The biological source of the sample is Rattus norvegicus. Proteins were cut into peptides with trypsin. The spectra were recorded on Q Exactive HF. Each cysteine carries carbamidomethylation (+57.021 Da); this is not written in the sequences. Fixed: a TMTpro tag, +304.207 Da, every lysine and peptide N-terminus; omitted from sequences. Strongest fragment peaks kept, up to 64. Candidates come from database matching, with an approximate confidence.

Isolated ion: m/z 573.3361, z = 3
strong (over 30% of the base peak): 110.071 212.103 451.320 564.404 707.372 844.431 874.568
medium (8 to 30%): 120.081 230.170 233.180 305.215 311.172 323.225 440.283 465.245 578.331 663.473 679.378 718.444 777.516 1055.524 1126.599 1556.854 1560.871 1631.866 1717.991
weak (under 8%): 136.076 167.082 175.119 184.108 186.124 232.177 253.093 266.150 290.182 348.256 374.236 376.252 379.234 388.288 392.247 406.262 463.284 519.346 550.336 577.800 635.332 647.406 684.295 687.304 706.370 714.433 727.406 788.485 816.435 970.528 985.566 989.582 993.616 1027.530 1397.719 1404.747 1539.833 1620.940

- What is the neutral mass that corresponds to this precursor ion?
  (m/z − 1.00728) × 3 = 1716.986 Da.

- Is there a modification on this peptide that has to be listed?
  No, nothing to report.

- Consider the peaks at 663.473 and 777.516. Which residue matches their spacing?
  The residue mass of asparagine (N) is 114.043, which matches the gap of 114.043.

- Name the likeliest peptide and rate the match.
  CLEHPNVLK 0.99

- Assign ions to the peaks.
  451.320 = y_1 +K, 564.404 = y_2 +L, 663.473 = y_3 +V, 777.516 = y_4 +N, 874.568 = y_5 +P, 465.245 = b_1 +C, 578.331 = b_2 +L, 707.372 = b_3 +E, 844.431 = b_4 +H, 1055.524 = b_6 +PN, 577.800 = b_7^2 +V, 550.336 = a_2, 679.378 = a_3, 816.435 = a_4, 1027.530 = a_6, 1717.991 = p, 184.108 = internal-PN-CO, 212.103 = internal-PN, 311.172 = internal-PNV, 110.071 = Imm-H, 305.215 = whole tag